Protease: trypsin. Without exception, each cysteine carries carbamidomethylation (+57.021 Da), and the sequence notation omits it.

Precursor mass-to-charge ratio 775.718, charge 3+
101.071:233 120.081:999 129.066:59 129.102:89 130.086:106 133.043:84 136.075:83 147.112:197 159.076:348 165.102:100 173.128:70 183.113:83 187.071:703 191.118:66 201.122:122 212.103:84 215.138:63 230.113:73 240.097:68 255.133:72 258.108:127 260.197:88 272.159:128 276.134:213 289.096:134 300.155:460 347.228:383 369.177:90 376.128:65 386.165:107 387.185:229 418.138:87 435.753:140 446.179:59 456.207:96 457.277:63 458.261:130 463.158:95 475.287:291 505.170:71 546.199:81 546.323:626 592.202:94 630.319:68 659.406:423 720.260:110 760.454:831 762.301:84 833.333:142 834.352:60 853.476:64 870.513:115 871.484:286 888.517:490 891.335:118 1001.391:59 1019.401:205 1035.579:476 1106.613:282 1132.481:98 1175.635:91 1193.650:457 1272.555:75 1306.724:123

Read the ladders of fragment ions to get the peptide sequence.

Precursor record: m/z 775.718 | charge 3+ | neutral mass 2324.132 Da.

y ladder, read from the C-terminal end, beginning with water plus a proton (19.018):
y1 147.112: +128.094 = K
y2 260.197: +113.085 = L/I
y3 347.228: +87.031 = S
y4 475.287: +128.059 = Q
y5 546.323: +71.036 = A
y6 659.406: +113.083 = L/I
y7 760.454: +101.048 = T
y8 888.517: +128.063 = Q
y9 1035.579: +147.062 = F
y10 1106.613: +71.034 = A
y11 1193.650: +87.037 = S
y12 1306.724: +113.074 = L/I
Going from the last y ion to the whole peptide (MH+): 1018.42 = an unresolved gap

b series read N-terminus first; origin at a proton (1.007):
b 187.071: +186.064 = perhaps W, or A + D, or E + G (order unknown)
b 300.155: +113.084 = L/I
b 387.185: +87.030 = S
b 762.301: +375.116 = an unresolved gap
b 891.335: +129.034 = E
b 1019.401: +128.066 = Q
b 1132.481: +113.080 = L/I

So far the sequence reads <gap 186.064>LS<gap 375.116>EQLSAFQTLAQSLK, with masses in place of the unread parts. Read L as L or I.

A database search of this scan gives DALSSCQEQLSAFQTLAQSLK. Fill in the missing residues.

DA accounts for the 186.064 gap (calc. 186.064).
SC(+57.02)Q accounts for the 375.116 gap (calc. 375.121).
The whole peptide comes to 2324.132 Da, against 2324.132 measured.

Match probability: 0.99
Identified fragments: 147.112 [y1], 260.197 [y2], 347.228 [y3], 475.287 [y4], 546.323 [y5], 659.406 [y6], 760.454 [y7], 888.517 [y8], 1035.579 [y9], 1106.613 [y10], 1193.650 [y11], 1306.724 [y12], 187.071 [b2], 300.155 [b3], 387.185 [b4], 762.301 [b7], 891.335 [b8], 1019.401 [b9], 1132.481 [b10], 129.102 [y1-H2O], 130.086 [y1-NH3], 457.277 [y4-H2O], 458.261 [y4-NH3], 870.513 [y8-H2O], 871.484 [y8-NH3], 435.753 [y8-H2O^2+], 1175.635 [y11-H2O], 369.177 [b4-H2O], 456.207 [b5-H2O], 1001.391 [b9-H2O], 1272.555 [b12-H2O], 159.076 [a2], 272.159 [a3], 173.128 [internal LS-CO], 183.113 [internal LS-H2O], 201.122 [internal LS], 212.103 [internal QT-H2O], 215.138 [internal TL], 230.113 [internal QT], 240.097 [internal QE-H2O], 258.108 [internal QE], 276.134 [internal FQ], 289.096 [internal CQ], 376.128 [internal SCQ], 386.165 [internal QEQ], 418.138 [internal CQE], 463.158 [internal SSCQ], 505.170 [internal SCQE], 546.199 [internal CQEQ], 101.071 [Q immonium], 120.081 [F immonium], 133.043 [C(cam) immonium]